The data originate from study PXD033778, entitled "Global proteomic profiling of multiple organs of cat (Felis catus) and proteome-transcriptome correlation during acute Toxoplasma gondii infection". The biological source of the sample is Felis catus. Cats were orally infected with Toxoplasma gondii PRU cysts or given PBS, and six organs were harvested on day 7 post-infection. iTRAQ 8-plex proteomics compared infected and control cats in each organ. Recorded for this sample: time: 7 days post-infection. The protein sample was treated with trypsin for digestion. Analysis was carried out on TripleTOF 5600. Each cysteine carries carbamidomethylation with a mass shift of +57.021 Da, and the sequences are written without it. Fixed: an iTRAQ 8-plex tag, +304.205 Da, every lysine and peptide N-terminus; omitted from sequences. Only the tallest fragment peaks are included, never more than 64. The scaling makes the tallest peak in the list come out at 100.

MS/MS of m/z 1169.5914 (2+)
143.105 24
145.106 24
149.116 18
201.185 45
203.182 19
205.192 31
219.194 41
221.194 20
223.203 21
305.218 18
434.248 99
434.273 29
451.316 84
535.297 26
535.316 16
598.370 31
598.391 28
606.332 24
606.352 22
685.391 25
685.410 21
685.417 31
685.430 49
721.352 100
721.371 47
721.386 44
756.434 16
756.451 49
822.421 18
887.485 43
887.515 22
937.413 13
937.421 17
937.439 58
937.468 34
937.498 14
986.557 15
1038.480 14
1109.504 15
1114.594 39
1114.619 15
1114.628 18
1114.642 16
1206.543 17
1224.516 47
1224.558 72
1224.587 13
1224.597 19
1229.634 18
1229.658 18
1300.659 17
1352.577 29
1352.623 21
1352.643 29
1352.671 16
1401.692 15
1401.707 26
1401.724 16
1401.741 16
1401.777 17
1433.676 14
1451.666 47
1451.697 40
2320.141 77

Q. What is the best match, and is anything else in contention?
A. ETADTDTADQVMASFK
Estimated confidence: 99%
Could also be: none

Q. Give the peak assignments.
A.
- 434.248: b1
- 451.316: y1
- 535.297: b2
- 598.391: y2
- 606.332: b3
- 685.417: y3
- 721.371: b4
- 756.451: y4
- 822.421: b5
- 887.485: y5
- 937.439: b6
- 986.557: y6
- 1038.480: b7
- 1114.619: y7
- 1206.543: b9-H2O
- 1224.558: b9
- 1229.658: y8
- 1352.623: b10
- 1401.741: y10
- 1433.676: b11-H2O
- 1451.666: b11

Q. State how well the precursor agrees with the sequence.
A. The expected m/z is 1169.5883, making the error +2.7 ppm.